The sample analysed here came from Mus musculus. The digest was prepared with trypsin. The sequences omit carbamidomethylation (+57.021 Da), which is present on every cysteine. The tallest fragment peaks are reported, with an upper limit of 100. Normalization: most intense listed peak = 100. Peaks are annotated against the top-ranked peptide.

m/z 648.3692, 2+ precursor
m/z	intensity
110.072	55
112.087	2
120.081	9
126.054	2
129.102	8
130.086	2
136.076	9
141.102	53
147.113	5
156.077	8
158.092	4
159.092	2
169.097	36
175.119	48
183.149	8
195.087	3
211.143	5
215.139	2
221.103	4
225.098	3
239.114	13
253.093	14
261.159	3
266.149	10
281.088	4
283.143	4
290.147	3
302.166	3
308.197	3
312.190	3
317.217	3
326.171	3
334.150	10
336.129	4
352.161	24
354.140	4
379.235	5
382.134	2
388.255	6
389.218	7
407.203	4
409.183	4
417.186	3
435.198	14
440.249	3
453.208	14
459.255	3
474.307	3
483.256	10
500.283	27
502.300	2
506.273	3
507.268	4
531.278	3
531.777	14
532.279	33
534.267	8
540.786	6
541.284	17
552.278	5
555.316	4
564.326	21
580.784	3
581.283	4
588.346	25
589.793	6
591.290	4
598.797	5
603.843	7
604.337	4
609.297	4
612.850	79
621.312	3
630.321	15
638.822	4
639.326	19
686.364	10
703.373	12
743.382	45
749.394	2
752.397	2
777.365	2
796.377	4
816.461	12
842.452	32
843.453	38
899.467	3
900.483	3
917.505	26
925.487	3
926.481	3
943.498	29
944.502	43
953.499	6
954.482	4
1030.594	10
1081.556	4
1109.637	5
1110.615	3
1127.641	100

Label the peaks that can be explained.
1127.641 -> y10; 612.850 -> y11 2+; 141.102 -> a2; 175.119 -> y1; 169.097 -> b2; 917.505 -> y8; 588.346 -> y5; 564.326 -> y10 2+; 703.373 -> y6; 816.461 -> y7; 1030.594 -> y9; 266.149 -> b3; 603.843 -> y11-H2O 2+; 1109.637 -> y10-H2O; 379.235 -> b4; 604.337 -> y11-NH3 2+; 555.316 -> y10-H2O 2+; 158.092 -> y1-NH3; 900.483 -> y8-NH3; 290.147 -> y2; 308.197 -> int(PPL); 312.190 -> int(PLT); 459.255 -> y8 2+; 1110.615 -> y10-NH3; 112.087 -> imm. R-NH3

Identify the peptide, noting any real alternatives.
APPLTLDGIKDR - 99%

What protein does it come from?
Acyl carrier protein, mitochondrial (Ndufab1, Q9CR21), residues 71 to 82.

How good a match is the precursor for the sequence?
The computed m/z is 648.3695; the error is therefore -0.5 ppm.

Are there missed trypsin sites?
Yes: after K10 (1 in all).